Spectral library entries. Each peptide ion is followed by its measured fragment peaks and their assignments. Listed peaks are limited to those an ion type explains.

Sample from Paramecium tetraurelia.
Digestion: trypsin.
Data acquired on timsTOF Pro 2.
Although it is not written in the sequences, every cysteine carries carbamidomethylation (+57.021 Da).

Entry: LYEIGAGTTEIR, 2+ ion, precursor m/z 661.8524
> 102.06=10 "immonium E"
> 136.08=61 "immonium Y"
> 143.12=14 "int(IG-CO)"
> 159.08=27 "int(GT)"
> 171.11=27 "int(IG)"
> 175.12=10 "y1"
> 215.14=10 "int(EI-CO)"
> 243.13=7 "int(EI)"
> 249.16=66 "a2"
> 277.16=50 "b2"
> 293.11=9 "int(YE)"
> 406.19=31 "b3"
> 676.37=12 "y6"
> 804.42=100 "y8"
> 805.41=16 "b8"
> 917.50=53 "y9"
> 1046.54=64 "y10"
Reliability: almost certain, 98%

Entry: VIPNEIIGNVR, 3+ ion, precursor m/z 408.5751
> 86.10=100 "immonium L/I"
> 102.05=2 "immonium E"
> 172.07=3 "int(GN)"
> 175.12=8 "y1"
> 184.11=4 "int(PN-CO)"
> 185.16=37 "a2"
> 212.10=29 "int(PN)"
> 213.16=9 "b2"
> 244.09=3 "int(NE)"
> 257.16=3 "y2-NH3"
> 341.14=63 "int(PNE)"
> 388.23=3 "y3"
> 428.22=3 "y4-NH3"
> 445.25=73 "y4"
> 454.23=15 "int(IPNE)"
> 553.30=7 "b5"
> 558.33=92 "y5"
> 671.42=5 "y6"
> 800.46=16 "y7"
> 914.50=16 "y8"
Reliability: almost certain, 99%

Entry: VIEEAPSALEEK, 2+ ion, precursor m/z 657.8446
> 102.06=1 "immonium E"
> 129.10=3 "y1-H2O"
> 147.11=3 "y1"
> 185.16=78 "a2"
> 201.09=1 "int(EA)"
> 213.16=38 "b2"
> 215.14=2 "int(IE-CO)"
> 231.10=2 "int(EE-CO)"
> 241.08=4 "int(EE-H2O)"
> 243.13=7 "int(IE)"
> 256.13=2 "int(APS)"
> 258.14=3 "y2-H2O"
> 259.09=8 "int(EE)"
> 276.15=3 "y2"
> 312.12=5 "int(EEA-H2O)"
> 330.13=8 "int(EEA)"
> 342.20=7 "b3"
> 369.21=2 "int(PSAL)"
> 372.18=6 "int(IEE)"
> 405.20=6 "y3"
> 422.72=1 "y8++"
> 443.21=4 "int(IEEA)"
> 471.24=5 "b4"
> 498.25=7 "int(PSALE)"
> 518.28=8 "y4"
> 542.28=2 "b5"
> 589.31=5 "y5"
> 627.29=5 "int(PSALEE)"
> 676.34=5 "y6"
> 755.39=4 "y7-H2O"
> 773.40=100 "y7"
> 826.42=1 "y8-H2O"
> 844.44=35 "y8"
> 955.46=5 "y9-H2O"
> 973.48=27 "y9"
> 1084.52=14 "y10-H2O"
> 1102.52=86 "y10"
Reliability: almost certain, 99%